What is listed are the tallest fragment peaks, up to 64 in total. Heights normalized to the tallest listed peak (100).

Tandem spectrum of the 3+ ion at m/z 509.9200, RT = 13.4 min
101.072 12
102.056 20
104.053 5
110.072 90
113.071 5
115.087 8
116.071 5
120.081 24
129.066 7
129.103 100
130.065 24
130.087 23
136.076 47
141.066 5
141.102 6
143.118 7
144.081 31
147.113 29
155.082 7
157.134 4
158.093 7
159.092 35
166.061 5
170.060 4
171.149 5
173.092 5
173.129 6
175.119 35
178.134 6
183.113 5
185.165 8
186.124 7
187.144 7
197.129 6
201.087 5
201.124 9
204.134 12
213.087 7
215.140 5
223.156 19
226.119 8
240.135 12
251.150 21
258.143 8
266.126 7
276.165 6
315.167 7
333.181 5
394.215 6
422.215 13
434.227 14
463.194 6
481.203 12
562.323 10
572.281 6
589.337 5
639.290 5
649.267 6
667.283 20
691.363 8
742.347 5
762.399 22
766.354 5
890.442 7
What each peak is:
  102.056 immonium E
  110.072 immonium H
  129.103 y1-H2O+
  130.087 y1-NH3+
  147.113 y1+
  159.092 immonium W
  186.124 y2-H2O+
  204.134 y2+
  223.156 a2+
  251.150 b2+
  315.167 y3-H2O+
  333.181 y3+
  434.227 y4+
  463.194 b4-H2O+
  481.203 b4+
  562.323 y5+
  639.290 a5+
  649.267 b5-H2O+
  667.283 b5+
  691.363 y6+
  762.399 y7+
  766.354 b6+
What it could be:
1) HIN[+0.9840]DWVAEKTEGK, probability 0.99
Chemical formula: C67H102N18O23; Calculated mass: 1526.7365 Da; Error: +1.1 ppm; Explained intensity: 54%; Organism: Homo sapiens

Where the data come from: The sample comes from Homo sapiens. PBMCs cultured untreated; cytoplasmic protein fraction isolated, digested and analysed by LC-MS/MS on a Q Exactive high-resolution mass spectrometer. Sample conditions: material: peripheral blood mononuclear cells; treatment: untreated control; extract: cytoplasmic proteins; method: LC-MS/MS, Q Exactive. The peptides come from proteins digested with trypsin. Fragmentation | HCD.